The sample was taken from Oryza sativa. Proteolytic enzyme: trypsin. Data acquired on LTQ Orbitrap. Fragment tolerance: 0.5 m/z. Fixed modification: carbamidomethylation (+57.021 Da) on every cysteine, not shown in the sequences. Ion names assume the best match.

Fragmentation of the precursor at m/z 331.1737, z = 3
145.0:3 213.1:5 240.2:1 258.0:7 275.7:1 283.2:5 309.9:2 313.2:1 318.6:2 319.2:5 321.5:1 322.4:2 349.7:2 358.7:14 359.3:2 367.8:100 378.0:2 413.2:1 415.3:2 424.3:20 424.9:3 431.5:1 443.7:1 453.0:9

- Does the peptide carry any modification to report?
  Modifications to report: none.

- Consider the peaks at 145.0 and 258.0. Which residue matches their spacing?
  The peaks are 113.0 apart, matching leucine or isoleucine (L/I) with residue mass 113.1.

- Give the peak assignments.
  y6 2+ 367.8, y7 2+ or b5-H2O 424.3, y6-H2O 2+ 358.7, y8 2+ 453.0, b3 258.0, y7 3+ 283.2, y5 2+ 319.2, b2 145.0

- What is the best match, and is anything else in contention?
  SGLPSHTHR - 0.99

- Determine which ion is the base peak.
  The ion observed at m/z 367.8 is y6 2+. It represents the last 6 residues (PSHTHR), charge 2+.